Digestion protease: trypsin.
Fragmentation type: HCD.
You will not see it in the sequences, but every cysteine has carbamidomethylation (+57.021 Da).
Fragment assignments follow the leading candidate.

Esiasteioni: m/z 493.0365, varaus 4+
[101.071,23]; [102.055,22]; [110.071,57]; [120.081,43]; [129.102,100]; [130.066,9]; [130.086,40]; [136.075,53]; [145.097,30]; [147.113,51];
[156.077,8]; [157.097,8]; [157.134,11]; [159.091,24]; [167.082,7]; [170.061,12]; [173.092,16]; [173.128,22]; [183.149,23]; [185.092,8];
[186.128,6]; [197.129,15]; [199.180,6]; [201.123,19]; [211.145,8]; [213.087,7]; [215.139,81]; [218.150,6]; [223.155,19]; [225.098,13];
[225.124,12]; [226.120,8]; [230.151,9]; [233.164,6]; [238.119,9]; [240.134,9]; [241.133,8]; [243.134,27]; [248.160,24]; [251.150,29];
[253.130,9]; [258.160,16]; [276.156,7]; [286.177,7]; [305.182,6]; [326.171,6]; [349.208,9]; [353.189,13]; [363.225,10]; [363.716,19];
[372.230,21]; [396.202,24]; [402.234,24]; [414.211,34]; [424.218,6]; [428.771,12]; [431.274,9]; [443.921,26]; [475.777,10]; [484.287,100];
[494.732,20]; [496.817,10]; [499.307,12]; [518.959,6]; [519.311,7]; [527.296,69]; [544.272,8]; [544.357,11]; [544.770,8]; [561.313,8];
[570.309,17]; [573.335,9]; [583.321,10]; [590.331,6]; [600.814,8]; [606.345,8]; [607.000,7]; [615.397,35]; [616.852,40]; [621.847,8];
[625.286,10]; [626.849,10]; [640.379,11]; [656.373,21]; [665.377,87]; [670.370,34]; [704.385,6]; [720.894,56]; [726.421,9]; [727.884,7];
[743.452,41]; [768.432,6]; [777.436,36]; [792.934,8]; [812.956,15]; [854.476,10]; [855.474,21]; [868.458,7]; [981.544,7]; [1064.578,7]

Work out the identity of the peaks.
129.102 y1-H2O+, 665.377 y13++, 527.296 b4+, 110.071 Imm-H, 136.075 Imm-Y, 147.113 y1+, 130.086 y1-NH3+, 616.852 y12++, 414.211 b3+, 251.150 b2+, 443.921 y13+++, 396.202 b3-H2O+, 248.160 y2+, 656.373 y13-H2O++, 223.155 a2+, 640.379 b5+, 349.208 y3+, 230.151 y2-H2O+, 573.335 y11++, 606.345 y6+, 519.311 y5+

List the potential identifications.
HIYLLPSGRINVSGLTTK (0.99)